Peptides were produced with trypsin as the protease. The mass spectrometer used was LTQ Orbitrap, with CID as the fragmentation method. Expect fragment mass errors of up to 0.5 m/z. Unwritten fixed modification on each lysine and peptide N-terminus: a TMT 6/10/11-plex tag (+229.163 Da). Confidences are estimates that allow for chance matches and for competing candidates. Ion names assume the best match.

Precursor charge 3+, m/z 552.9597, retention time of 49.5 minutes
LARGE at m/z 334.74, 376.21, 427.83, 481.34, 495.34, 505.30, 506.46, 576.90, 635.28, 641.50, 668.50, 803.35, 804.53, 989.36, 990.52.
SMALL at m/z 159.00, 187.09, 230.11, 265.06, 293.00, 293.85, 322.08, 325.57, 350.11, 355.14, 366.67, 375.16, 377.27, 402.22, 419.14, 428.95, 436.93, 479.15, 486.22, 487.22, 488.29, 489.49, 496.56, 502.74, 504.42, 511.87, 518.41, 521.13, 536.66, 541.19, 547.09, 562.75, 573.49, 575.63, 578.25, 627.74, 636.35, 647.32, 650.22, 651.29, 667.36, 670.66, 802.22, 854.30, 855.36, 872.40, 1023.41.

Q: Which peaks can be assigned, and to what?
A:
376.21: y1 +K
505.30: y2 +E
668.50: y3 +Y
334.74: y3++
854.30: y4 +W
427.83: y4++
511.87: y6++ +PA
635.28: b3 +EEF
366.67: b4++ +P
803.35: b5 +A
402.22: b5++
989.36: b6 +W
495.34: b6++
576.90: b7++ +Y
641.50: b8++ +E
487.22: y2-H2O
419.14: y4-NH3++ or y4-H2O++
547.09: p-H2O+++
159.00: immonium W
377.27: y1 13C
506.46: y2 13C
636.35: b3 13C
804.53: b5 13C
855.36: y4 13C
990.52: b6 13C

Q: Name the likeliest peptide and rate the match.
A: EEFPAWYEK - 99%

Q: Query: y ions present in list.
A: y1, y2, y3, y4 and y6.

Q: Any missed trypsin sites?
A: No missed cleavages.